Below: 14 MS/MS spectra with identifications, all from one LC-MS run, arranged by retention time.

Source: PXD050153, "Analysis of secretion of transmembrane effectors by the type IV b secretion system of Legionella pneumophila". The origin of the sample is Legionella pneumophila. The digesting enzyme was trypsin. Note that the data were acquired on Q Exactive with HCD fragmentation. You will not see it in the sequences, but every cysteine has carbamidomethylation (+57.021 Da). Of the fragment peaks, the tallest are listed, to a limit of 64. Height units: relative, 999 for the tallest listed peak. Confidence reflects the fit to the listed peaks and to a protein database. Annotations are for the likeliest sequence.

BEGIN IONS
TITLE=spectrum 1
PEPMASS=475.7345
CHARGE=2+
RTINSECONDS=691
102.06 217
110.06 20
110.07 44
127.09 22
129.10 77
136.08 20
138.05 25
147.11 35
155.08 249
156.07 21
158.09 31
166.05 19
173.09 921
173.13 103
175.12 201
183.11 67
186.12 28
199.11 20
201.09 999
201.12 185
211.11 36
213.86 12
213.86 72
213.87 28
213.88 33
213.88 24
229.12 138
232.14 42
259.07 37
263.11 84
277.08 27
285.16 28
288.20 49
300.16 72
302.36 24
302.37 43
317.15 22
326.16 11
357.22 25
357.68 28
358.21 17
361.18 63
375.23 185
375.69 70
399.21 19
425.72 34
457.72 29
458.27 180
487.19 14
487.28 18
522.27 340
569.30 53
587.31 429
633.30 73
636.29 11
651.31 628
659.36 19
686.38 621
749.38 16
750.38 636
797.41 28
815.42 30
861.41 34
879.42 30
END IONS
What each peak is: 175.12 -> y1 | 288.20 -> y2 | 375.23 -> y3 | 522.27 -> y4 | 651.31 -> y5 | 326.16 -> y5^2 | 750.38 -> y6 | 375.69 -> y6^2 | 879.42 -> y7 | 201.09 -> b2 | 300.16 -> b3 | 158.09 -> y1-NH3 | 357.22 -> y3-H2O | 358.21 -> y3-NH3 | 458.27 -> y4-CH4SO | 587.31 -> y5-CH4SO | 633.30 -> y5-H2O | 317.15 -> y5-H2O^2 | 686.38 -> y6-CH4SO | 815.42 -> y7-CH4SO | 861.41 -> y7-H2O | 173.09 -> a2 | 173.13 -> SI-CO internal | 183.11 -> SI-H2O internal | 201.12 -> SI internal | 211.11 -> EV-H2O internal | 229.12 -> EV internal | 259.07 -> EM(ox)-H2O internal | 277.08 -> EM(ox) internal | 102.06 -> imm E
Proposed sequence: AEVEM(ox)SIR
Confidence: firm
Error: +0.6 ppm
Observed mass: 949.454 Da

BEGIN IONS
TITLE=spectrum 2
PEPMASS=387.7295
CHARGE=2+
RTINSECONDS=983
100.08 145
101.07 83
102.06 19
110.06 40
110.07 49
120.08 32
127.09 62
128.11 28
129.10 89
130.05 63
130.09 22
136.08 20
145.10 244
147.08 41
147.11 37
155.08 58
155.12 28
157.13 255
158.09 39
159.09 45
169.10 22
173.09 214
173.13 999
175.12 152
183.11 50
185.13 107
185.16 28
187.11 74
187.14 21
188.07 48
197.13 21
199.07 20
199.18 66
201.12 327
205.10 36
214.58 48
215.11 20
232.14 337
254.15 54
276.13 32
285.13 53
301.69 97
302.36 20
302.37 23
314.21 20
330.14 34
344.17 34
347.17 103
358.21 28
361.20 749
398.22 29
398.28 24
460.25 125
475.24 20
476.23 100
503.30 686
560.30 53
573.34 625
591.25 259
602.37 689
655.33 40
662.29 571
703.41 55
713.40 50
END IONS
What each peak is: 175.12 -> y1 | 232.14 -> y2 | 347.17 -> y3 | 460.25 -> y4 | 573.34 -> y5 | 201.12 -> b2 | 314.21 -> b3 | 158.09 -> y1-NH3 | 215.11 -> y2-NH3 | 330.14 -> y3-NH3 | 183.11 -> b2-H2O | 173.13 -> a2
Proposed sequence: TVLIDGR at M+1
Confidence: good
Observed mass: 773.444 Da (M+1 peak)

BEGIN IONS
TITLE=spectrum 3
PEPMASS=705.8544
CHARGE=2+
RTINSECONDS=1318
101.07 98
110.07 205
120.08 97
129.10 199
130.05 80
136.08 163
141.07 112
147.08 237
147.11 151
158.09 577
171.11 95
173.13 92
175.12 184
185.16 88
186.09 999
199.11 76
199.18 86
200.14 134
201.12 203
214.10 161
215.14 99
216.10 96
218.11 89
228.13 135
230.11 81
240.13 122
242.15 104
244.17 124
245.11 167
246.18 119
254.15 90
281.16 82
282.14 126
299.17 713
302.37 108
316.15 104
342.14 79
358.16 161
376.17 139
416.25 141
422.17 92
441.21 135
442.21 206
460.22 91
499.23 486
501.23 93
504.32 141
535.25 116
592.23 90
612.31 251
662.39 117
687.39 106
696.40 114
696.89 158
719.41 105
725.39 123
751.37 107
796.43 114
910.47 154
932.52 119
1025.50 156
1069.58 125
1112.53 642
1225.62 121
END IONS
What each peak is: 147.08 -> y1 | 218.11 -> y2 | 499.23 -> y5 | 612.31 -> y6 | 725.39 -> y7 | 796.43 -> y8 | 910.47 -> y9 | 1025.50 -> y10 | 1112.53 -> y11 | 1225.62 -> y12 | 186.09 -> b2 | 299.17 -> b3 | 501.23 -> b5 | 130.05 -> y1-NH3 | 281.16 -> b3-H2O | 282.14 -> b3-NH3 | 158.09 -> a2 | 173.13 -> IS-CO internal | 201.12 -> IS internal | 216.10 -> GSA internal | 316.15 -> ISD internal | 101.07 -> imm Q | 110.07 -> imm H
Proposed sequence: NAISDNAIIHGSAQ
Confidence: firm
Error: +3.1 ppm
Observed mass: 1409.694 Da

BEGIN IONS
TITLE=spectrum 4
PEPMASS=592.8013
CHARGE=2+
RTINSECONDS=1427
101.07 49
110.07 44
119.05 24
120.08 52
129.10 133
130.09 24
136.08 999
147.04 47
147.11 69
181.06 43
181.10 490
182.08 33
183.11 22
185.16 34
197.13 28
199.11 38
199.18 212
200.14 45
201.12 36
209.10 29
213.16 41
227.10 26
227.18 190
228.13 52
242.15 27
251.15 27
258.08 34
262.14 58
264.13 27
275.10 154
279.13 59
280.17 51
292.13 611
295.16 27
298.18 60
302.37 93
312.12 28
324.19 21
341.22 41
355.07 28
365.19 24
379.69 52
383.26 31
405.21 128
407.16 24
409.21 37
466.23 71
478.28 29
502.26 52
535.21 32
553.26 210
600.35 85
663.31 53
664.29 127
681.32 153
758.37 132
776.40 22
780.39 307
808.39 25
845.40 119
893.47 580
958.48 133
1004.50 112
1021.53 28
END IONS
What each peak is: 147.11 -> y1 | 262.14 -> y2 | 409.21 -> y3 | 466.23 -> y4 | 553.26 -> y5 | 681.32 -> y6 | 780.39 -> y7 | 893.47 -> y8 | 1021.53 -> y9 | 292.13 -> b2 | 405.21 -> b3 | 129.10 -> y1-H2O | 130.09 -> y1-NH3 | 663.31 -> y6-H2O | 664.29 -> y6-NH3 | 1004.50 -> y9-NH3 | 502.26 -> y9-H2O^2 | 275.10 -> b2-NH3 | 264.13 -> a2 | 185.16 -> LV-CO internal | 200.14 -> VQ-CO internal | 213.16 -> LV internal | 228.13 -> VQ internal | 242.15 -> QL internal | 341.22 -> QLV internal | 407.16 -> SGFD internal | 101.07 -> imm Q | 120.08 -> imm F | 136.08 -> imm Y
Proposed sequence: YQLVQSGFDK
Confidence: firm
Error: +0.6 ppm
Observed mass: 1183.588 Da

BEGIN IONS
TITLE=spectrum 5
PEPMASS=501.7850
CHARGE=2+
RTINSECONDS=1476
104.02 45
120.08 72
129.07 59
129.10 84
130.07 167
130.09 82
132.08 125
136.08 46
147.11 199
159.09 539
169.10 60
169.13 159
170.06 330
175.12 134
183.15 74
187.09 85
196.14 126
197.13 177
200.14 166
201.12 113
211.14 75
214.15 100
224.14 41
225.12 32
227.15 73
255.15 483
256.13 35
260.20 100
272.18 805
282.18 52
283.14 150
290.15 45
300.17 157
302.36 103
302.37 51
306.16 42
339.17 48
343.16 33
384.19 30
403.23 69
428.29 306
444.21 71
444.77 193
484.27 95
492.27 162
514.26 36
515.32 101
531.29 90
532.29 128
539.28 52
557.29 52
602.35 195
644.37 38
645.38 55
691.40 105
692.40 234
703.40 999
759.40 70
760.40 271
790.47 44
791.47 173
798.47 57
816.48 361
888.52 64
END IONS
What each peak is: 147.11 -> y1 | 260.20 -> y2 | 428.29 -> y4 | 515.32 -> y5 | 602.35 -> y6 | 703.40 -> y7 | 816.48 -> y8 | 300.17 -> b2 | 129.10 -> y1-H2O | 130.09 -> y1-NH3 | 798.47 -> y8-H2O | 272.18 -> a2 | 169.10 -> PA internal | 256.13 -> SPA internal | 282.18 -> PAI internal | 343.16 -> SSPA internal | 159.09 -> imm W
Proposed sequence: WLTSSPAIK
Confidence: firm
Error: +0.9 ppm
Observed mass: 1001.555 Da

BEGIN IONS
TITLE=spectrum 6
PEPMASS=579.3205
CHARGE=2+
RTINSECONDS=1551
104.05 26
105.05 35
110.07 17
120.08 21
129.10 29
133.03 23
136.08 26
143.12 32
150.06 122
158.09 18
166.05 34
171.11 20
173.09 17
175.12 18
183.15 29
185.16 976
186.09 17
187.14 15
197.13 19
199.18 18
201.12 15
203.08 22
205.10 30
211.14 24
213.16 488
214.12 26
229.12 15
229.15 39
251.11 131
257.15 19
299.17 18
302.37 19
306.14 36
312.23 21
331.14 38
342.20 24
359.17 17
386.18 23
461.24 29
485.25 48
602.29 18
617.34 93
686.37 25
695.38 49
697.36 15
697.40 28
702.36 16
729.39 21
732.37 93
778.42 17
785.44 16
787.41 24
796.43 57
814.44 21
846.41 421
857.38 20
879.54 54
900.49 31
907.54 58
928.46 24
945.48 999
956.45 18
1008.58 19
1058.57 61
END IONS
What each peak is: 150.06 -> y1 | 251.11 -> y2 | 461.24 -> y4 | 617.34 -> y5 | 732.37 -> y6 | 846.41 -> y7 | 945.48 -> y8 | 1058.57 -> y9 | 213.16 -> b2 | 312.23 -> b3 | 697.40 -> b6 | 907.54 -> b8 | 1008.58 -> b9 | 928.46 -> y8-NH3 | 185.16 -> a2 | 879.54 -> a8 | 183.15 -> PI-CO internal | 211.14 -> PI internal | 214.12 -> VN internal | 386.18 -> NDR internal | 485.25 -> VNDR internal | 104.05 -> imm M
Proposed sequence: VIVNDRPITM
Confidence: firm
Error: -0.8 ppm
Observed mass: 1156.626 Da

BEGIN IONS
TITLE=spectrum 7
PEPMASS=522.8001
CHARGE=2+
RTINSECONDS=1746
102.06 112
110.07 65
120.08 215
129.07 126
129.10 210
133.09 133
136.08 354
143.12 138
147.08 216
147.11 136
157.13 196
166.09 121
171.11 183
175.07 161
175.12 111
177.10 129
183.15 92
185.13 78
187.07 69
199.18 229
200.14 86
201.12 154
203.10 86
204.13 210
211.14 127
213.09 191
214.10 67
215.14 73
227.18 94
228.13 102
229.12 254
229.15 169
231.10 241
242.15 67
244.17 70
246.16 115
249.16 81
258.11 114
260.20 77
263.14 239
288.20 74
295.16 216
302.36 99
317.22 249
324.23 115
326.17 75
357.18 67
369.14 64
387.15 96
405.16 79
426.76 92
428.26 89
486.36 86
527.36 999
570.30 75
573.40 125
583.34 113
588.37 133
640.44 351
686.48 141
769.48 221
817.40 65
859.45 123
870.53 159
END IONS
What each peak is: 147.11 -> y1 | 204.13 -> y2 | 317.22 -> y3 | 527.36 -> y5 | 640.44 -> y6 | 769.48 -> y7 | 870.53 -> y8 | 175.07 -> b2 | 405.16 -> b4 | 129.10 -> y1-H2O | 426.76 -> y8-H2O^2 | 258.11 -> b3-H2O | 387.15 -> b4-H2O | 147.08 -> a2 | 324.23 -> IPI internal | 102.06 -> imm E
Proposed sequence: SSTEIPILGK
Confidence: firm
Error: -0.6 ppm
Observed mass: 1043.586 Da

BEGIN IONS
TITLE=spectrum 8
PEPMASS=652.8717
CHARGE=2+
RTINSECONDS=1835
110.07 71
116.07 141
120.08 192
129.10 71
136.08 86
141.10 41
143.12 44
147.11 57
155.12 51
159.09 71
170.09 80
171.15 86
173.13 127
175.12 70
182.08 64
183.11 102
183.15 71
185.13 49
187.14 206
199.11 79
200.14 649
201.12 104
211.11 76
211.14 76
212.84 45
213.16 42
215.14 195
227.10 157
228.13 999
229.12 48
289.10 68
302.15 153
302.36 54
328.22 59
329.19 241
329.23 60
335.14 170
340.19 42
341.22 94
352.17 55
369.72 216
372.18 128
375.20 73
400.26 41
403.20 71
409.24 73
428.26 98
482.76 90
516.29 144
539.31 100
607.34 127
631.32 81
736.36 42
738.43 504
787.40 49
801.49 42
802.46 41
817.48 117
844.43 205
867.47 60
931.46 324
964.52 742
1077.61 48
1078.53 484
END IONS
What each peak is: 175.12 -> y1 | 329.19 -> y3 | 428.26 -> y4 | 738.43 -> y7 | 369.72 -> y7^2 | 867.47 -> y8 | 964.52 -> y9 | 482.76 -> y9^2 | 1077.61 -> y10 | 539.31 -> y10^2 | 228.13 -> b2 | 341.22 -> b3 | 211.11 -> b2-NH3 | 200.14 -> a2 | 183.15 -> LP-CO internal | 199.11 -> PE-CO internal | 211.14 -> LP internal | 227.10 -> PE internal | 340.19 -> LPE internal
Proposed sequence: LNLPEPNVVPGR
Confidence: firm
Error: +3.1 ppm
Observed mass: 1303.729 Da

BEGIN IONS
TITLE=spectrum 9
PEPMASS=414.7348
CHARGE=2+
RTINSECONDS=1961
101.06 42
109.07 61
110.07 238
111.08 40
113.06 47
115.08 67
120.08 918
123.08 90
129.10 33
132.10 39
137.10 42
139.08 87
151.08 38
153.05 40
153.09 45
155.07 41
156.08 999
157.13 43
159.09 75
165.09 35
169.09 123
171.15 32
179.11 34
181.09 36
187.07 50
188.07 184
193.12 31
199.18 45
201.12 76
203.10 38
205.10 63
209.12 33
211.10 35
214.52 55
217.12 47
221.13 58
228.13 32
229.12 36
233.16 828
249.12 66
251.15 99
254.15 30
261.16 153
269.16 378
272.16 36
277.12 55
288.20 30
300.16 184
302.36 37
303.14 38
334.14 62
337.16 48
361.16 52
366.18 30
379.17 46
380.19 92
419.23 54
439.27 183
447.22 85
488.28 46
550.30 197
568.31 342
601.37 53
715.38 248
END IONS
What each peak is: 156.08 -> y1 | 269.16 -> y2 | 439.27 -> y4 | 568.31 -> y5 | 715.38 -> y6 | 261.16 -> b2 | 447.22 -> b4 | 251.15 -> y2-H2O | 550.30 -> y5-H2O | 233.16 -> a2 | 419.23 -> a4 | 187.07 -> EG internal | 249.12 -> FE-CO internal | 277.12 -> FE internal | 300.16 -> EGI internal | 334.14 -> FEG internal | 110.07 -> imm H | 120.08 -> imm F
Proposed sequence: LFEGIIH
Confidence: firm
Error: +1.1 ppm
Observed mass: 827.455 Da

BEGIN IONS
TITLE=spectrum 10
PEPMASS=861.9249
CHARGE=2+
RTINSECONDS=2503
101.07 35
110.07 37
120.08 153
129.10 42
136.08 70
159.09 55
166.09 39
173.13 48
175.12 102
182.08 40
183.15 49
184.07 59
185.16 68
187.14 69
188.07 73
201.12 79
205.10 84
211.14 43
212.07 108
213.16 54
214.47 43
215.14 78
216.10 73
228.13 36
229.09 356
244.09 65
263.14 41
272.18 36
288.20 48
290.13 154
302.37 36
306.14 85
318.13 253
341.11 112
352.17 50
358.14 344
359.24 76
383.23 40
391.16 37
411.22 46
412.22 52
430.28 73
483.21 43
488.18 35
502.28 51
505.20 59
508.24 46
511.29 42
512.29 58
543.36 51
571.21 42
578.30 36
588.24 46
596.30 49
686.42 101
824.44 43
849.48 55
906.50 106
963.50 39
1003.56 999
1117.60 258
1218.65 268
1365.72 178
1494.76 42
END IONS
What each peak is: 175.12 -> y1 | 288.20 -> y2 | 359.24 -> y3 | 430.28 -> y4 | 543.36 -> y5 | 686.42 -> y6 | 849.48 -> y7 | 906.50 -> y8 | 1003.56 -> y9 | 502.28 -> y9^2 | 1117.60 -> y10 | 1218.65 -> y11 | 1365.72 -> y12 | 1494.76 -> y13 | 229.09 -> b2 | 358.14 -> b3 | 505.20 -> b4 | 212.07 -> b2-NH3 | 341.11 -> b3-NH3 | 488.18 -> b4-NH3 | 588.24 -> b5-H2O | 216.10 -> TN internal | 244.09 -> NE internal | 391.16 -> NEF internal | 120.08 -> imm F | 136.08 -> imm Y
Proposed sequence: NNEFTNPGYE(me)LAALR
Confidence: good
Error: -1.2 ppm
Observed mass: 1721.835 Da

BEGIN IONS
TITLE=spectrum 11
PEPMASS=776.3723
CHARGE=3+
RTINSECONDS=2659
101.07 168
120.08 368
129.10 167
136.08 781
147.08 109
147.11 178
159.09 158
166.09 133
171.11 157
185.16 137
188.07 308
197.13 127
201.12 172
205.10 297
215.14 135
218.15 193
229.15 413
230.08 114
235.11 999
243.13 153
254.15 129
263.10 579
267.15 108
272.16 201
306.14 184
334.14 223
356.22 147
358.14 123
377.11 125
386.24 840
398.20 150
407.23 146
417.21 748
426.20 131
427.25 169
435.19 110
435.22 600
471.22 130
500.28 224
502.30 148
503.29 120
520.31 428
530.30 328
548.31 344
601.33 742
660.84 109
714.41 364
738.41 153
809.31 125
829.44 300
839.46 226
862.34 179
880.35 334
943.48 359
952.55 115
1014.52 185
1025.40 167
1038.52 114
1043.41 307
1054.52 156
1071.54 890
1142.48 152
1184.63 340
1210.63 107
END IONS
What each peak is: 147.11 -> y1 | 218.15 -> y2 | 386.24 -> y4 | 500.28 -> y5 | 601.33 -> y6 | 714.41 -> y7 | 829.44 -> y8 | 943.48 -> y9 | 1014.52 -> y10 | 1071.54 -> y11 | 1184.63 -> y12 | 263.10 -> b2 | 334.14 -> b3 | 435.19 -> b4 | 809.31 -> b7 | 880.35 -> b8 | 1043.41 -> b9 | 1142.48 -> b10 | 129.10 -> y1-H2O | 201.12 -> y2-NH3 | 272.16 -> y3-NH3 | 1054.52 -> y11-NH3 | 862.34 -> b8-H2O | 1025.40 -> b9-H2O | 235.11 -> a2 | 306.14 -> a3 | 171.11 -> VA internal | 197.13 -> IT-H2O internal | 215.14 -> IT internal | 230.08 -> ND internal | 358.14 -> GAND internal | 377.11 -> TCD internal | 120.08 -> imm F | 136.08 -> imm Y
Proposed sequence: DFATCDVAYVIGANDITNPAAK at M+1
Confidence: firm
Observed mass: 2326.095 Da (M+1 peak)

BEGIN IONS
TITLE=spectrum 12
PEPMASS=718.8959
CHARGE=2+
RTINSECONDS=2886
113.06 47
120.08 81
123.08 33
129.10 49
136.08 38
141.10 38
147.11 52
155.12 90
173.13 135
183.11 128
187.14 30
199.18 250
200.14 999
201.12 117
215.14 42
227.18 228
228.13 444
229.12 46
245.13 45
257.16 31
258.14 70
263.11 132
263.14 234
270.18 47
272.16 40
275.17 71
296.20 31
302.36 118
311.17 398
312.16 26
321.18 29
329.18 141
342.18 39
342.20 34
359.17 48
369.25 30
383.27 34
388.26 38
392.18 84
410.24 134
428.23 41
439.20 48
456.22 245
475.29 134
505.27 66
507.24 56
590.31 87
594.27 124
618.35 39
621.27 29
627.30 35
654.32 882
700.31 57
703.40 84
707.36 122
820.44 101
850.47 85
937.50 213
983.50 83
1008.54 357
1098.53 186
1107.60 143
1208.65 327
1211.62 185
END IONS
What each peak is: 147.11 -> y1 | 275.17 -> y2 | 388.26 -> y3 | 475.29 -> y4 | 590.31 -> y5 | 703.40 -> y6 | 850.47 -> y7 | 937.50 -> y8 | 1008.54 -> y9 | 1107.60 -> y10 | 1208.65 -> y11 | 228.13 -> b2 | 329.18 -> b3 | 129.10 -> y1-H2O | 257.16 -> y2-H2O | 258.14 -> y2-NH3 | 311.17 -> b3-H2O | 312.16 -> b3-NH3 | 410.24 -> b4-H2O | 200.14 -> a2 | 173.13 -> TV-CO internal | 183.11 -> TV-H2O internal | 187.14 -> IT-CO internal | 201.12 -> TV internal | 215.14 -> IT internal | 229.12 -> LD internal | 272.16 -> TVA internal | 120.08 -> imm F
Proposed sequence: NITVASFLDSIQK at M+1
Confidence: firm
Observed mass: 1435.777 Da (M+1 peak)

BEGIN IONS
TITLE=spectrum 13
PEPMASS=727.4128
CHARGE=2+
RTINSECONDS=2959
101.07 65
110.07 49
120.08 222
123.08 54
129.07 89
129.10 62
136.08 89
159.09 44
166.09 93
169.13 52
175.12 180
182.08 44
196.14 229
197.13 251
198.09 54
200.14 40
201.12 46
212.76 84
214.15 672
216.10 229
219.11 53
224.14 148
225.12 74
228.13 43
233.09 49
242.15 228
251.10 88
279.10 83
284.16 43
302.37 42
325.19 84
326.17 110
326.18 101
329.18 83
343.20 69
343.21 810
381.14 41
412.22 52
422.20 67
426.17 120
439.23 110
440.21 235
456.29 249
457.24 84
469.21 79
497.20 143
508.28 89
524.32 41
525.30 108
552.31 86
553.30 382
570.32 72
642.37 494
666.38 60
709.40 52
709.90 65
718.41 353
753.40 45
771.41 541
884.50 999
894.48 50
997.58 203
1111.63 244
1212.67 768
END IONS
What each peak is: 175.12 -> y1 | 343.21 -> y3 | 456.29 -> y4 | 642.37 -> y5 | 771.41 -> y6 | 884.50 -> y7 | 997.58 -> y8 | 1212.67 -> y10 | 242.15 -> b2 | 343.20 -> b3 | 457.24 -> b4 | 570.32 -> b5 | 326.18 -> y3-NH3 | 753.40 -> y6-H2O | 224.14 -> b2-H2O | 225.12 -> b2-NH3 | 325.19 -> b3-H2O | 326.17 -> b3-NH3 | 439.23 -> b4-H2O | 440.21 -> b4-NH3 | 552.31 -> b5-H2O | 553.30 -> b5-NH3 | 666.38 -> b6-NH3 | 101.07 -> a1 | 214.15 -> a2 | 718.41 -> precursor-H2O^2 | 198.09 -> TN-H2O internal | 200.14 -> NI-CO internal | 216.10 -> TN internal | 228.13 -> NI internal | 329.18 -> ITN internal | 159.09 -> imm W
Proposed sequence: QITNILEWIPAR
Confidence: firm
Error: +1.5 ppm
Observed mass: 1452.811 Da

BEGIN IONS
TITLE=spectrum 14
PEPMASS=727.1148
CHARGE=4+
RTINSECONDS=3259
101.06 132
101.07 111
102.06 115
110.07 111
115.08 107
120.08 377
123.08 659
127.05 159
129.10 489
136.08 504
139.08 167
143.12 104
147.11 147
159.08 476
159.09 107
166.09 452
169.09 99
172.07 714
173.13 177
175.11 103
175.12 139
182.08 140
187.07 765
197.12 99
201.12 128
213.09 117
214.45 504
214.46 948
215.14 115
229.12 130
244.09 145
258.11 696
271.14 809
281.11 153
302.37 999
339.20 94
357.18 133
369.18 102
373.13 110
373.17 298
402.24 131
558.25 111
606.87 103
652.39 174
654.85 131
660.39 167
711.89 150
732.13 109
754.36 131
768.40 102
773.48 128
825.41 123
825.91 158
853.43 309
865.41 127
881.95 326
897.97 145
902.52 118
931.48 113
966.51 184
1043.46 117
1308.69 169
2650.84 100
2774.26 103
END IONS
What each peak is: 147.11 -> y1 | 865.41 -> y7 | 825.41 -> y14^2 | 881.95 -> y15^2 | 931.48 -> y16^2 | 187.07 -> b2 | 258.11 -> b3 | 357.18 -> b4 | 558.25 -> b6 | 1043.46 -> b10 | 129.10 -> y1-H2O | 159.08 -> a2 | 373.13 -> NEE internal | 102.06 -> imm E | 110.07 -> imm H | 825.91 -> y14^2 M+1
Proposed sequence: DAAVNSINEEVLDELNSLLHEISHDK at M+1
Confidence: good
Observed mass: 2904.430 Da (M+1 peak)